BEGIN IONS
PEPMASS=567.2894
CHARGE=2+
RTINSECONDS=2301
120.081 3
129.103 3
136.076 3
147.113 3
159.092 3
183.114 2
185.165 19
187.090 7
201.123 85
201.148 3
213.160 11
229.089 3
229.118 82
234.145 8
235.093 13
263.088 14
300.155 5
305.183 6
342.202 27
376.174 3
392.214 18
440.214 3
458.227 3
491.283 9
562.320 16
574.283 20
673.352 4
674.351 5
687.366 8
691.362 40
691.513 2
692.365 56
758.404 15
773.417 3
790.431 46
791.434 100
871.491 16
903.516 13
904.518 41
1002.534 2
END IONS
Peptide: MMIALPNTDK
Confidence: 0.90
Modified residues: none | Molecular formula: C48H84N12O15S2 | Mass error: +1.9 ppm | Bonds covered: 6 of 9 | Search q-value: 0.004 | Residues whose order the peaks leave open: P6-D9
Peak identities: y5 = 574.283, y8 = 871.491, y7 = 758.404, b2 = 263.088, a2 = 235.093, y6 = 687.366, b3 = 376.174, y1 = 147.113, y1-H2O = 129.103, y9 = 1002.534

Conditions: Sample from Scophthalmus maximus. Conditions of this sample: material: liver lipid droplets; time: 48 hours post-injection; treatment: PBS injection (control). Protein cleavage by trypsin. Peptides were fragmented with HCD and the spectra were recorded on Q Exactive HF.